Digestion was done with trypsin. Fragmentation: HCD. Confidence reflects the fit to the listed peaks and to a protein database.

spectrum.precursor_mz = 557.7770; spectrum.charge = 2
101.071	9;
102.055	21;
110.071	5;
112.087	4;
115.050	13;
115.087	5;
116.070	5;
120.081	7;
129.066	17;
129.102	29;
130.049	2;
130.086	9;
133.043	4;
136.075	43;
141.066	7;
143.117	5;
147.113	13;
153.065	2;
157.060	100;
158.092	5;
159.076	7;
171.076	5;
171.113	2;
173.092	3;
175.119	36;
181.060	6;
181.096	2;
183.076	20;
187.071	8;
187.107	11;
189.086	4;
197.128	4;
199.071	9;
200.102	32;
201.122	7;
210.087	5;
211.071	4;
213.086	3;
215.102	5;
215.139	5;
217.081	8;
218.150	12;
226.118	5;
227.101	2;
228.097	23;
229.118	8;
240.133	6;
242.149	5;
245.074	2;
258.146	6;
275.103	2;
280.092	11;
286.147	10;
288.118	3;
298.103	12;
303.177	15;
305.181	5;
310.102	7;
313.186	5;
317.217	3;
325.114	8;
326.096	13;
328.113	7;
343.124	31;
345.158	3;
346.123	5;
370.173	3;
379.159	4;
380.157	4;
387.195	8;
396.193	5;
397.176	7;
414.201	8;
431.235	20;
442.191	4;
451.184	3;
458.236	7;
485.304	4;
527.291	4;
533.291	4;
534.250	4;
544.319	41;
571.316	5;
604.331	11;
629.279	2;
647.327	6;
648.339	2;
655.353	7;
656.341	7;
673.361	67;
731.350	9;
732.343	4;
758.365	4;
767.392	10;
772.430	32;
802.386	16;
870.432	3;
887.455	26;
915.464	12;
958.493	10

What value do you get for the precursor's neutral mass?
Subtract 1.00728 from the m/z and multiply the result by 2: 1113.539 Da.

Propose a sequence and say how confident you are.
1. [+42.0106]-NADVELQQR | very high, 99%

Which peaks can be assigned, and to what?
b1 157.060; y5 673.361; y4 544.319; y1 175.119; y6 772.430; a2 200.102; b3 343.124; y7 887.455; b2 228.097; imm E 102.055; y3 431.235; a1 129.066; y2 303.177; b3-NH3 326.096; internal-DV-CO 187.107; y2-NH3 286.147; y8 958.493; imm Q 101.071; internal-VE 229.118; b3-H2O 325.114; internal-AD 187.071; a4 414.201; internal-VE-CO 201.122; internal-AD-CO 159.076; y5-H2O 655.353; y5-NH3 656.341; b2-H2O 210.087; y1-NH3 158.092; internal-LQ 242.149; internal-DV 215.102; b2-NH3 211.071; imm R-NH3 112.087; y4-NH3 527.291; b4 442.191; y7-NH3 870.432

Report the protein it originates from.
AP-2 complex subunit alpha-1 (AP2A1, O95782), residues 571 to 579; number of other genes with the same peptide: 1.

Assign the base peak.
m/z: 157.060 | Ion: b1 | Description: the first residue (N), charge 1+